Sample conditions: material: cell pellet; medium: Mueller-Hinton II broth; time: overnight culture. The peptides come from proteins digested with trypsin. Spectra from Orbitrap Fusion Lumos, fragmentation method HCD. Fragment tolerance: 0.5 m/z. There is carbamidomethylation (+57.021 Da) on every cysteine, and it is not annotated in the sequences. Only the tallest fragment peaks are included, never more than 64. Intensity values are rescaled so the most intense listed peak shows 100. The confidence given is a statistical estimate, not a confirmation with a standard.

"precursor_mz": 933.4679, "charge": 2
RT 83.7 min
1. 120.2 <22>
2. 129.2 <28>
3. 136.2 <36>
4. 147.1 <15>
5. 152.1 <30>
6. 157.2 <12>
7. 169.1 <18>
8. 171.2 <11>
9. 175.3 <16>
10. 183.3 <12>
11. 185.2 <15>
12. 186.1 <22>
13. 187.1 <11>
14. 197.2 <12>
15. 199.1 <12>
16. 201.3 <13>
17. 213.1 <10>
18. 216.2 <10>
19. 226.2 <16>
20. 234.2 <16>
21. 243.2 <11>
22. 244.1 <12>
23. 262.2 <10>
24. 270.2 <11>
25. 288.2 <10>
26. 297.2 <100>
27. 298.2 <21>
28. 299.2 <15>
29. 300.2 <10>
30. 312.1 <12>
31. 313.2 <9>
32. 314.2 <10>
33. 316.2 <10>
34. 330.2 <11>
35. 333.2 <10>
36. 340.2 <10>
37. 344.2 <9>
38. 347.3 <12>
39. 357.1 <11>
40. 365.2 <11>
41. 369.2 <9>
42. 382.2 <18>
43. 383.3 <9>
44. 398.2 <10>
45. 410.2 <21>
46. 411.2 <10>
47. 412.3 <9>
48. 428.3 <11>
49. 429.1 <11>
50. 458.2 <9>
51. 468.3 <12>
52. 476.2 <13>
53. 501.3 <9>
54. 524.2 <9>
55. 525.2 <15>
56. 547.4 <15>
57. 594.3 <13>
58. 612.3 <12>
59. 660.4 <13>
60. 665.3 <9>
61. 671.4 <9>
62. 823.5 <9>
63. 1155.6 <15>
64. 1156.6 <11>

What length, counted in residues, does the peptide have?
18 residues.

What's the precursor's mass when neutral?
(m/z − 1.00728) × 2 = 1864.921 Da.

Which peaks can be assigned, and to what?
147.1: y1
234.2: y2
347.3: y3
476.2: y4
547.4: y5
660.4: y6
823.5: y7
1155.6: y11
671.4: y13^2
169.1: b2
297.2: b3
410.2: b4
525.2: b5
612.3: b6
129.2: y1-H2O
216.2: y2-H2O
152.1: b2-NH3
594.3: b6-H2O
382.2: a4
120.2: immonium F
136.2: immonium Y
1156.6: y11 iso1

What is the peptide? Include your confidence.
(pyro)-QGQLDSVGGFAYLAELSK, probability 99%

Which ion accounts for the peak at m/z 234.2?
m/z 234.2 is y2: the last 2 residues (SK), charge 1+.

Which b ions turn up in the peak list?
b2, b3, b4, b5 and b6.

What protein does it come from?
Replicative DNA helicase DnaB (dnaB, Q8X5V3), residues 94 to 111.